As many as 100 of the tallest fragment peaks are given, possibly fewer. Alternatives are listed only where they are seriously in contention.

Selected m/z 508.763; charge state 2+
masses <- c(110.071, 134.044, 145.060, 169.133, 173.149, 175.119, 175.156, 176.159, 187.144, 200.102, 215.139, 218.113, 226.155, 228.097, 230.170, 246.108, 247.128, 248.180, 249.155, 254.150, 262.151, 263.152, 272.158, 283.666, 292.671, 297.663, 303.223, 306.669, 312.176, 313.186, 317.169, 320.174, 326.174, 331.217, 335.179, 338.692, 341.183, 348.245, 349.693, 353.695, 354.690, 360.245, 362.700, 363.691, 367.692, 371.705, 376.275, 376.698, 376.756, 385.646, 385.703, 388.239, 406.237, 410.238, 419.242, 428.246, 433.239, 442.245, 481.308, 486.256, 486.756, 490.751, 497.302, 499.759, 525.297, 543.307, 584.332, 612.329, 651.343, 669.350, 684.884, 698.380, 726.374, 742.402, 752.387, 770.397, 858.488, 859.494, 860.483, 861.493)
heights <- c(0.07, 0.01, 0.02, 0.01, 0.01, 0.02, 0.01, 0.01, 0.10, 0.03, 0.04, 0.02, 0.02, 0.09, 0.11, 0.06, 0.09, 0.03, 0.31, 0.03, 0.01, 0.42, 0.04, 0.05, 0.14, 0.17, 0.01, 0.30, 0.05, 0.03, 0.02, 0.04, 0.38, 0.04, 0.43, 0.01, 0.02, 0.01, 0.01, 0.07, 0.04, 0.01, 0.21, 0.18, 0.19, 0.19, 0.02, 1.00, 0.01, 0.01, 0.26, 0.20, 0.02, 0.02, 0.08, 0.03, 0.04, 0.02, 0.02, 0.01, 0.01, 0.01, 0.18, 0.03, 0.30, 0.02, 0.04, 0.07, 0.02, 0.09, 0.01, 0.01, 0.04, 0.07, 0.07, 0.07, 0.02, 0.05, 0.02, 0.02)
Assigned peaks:
H immonium	110.071
y1	134.044
int(SG)	145.060
int(TL-CO)	187.144
int(TL)	215.139
int(SGT-H2O)	228.097
cleaved tag	230.170
int(SGT)	246.108
y2	247.128
int(GTL-H2O)	254.150
int(GTL)	272.158
b4-H2O++	297.663
a1	303.223
b4++	306.669
b5-H2O++	326.174
b1	331.217
b5++	335.179
a2	360.245
b6-H2O++	376.698
b6++	385.703
b2	388.239
b7-H2O++	433.239
b7++	442.245
a3	497.302
precursor-H2O++	499.759
b3	525.297
a4	584.332
b4	612.329
b5-H2O	651.343
b5	669.350
a6	742.402
b6-H2O	752.387
b6	770.397
Proposed peptide: (tmt)-TGHSGTLD [99%]
Mods: a TMT 6/10/11-plex tag on the N-terminus
Chemical formula: C39[13C]4H70N11[15N]O16
Explained intensity: 63%
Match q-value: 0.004
Measured neutral mass: 1015.511 Da
Termini: one end was not made by the enzyme

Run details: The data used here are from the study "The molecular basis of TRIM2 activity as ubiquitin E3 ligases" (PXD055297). The study covers Homo sapiens and Mus musculus. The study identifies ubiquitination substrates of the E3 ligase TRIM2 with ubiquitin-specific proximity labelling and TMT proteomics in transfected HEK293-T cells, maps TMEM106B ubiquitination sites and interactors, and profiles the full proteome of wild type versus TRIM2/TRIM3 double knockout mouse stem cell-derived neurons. Experimental condition: method: TMT isobaric labelling, high pH reversed-phase fractionation, nanoLC-MS/MS DDA; fraction: fraction 10. Proteins were cut into peptides with trypsin. For these spectra the fragmentation method was HCD.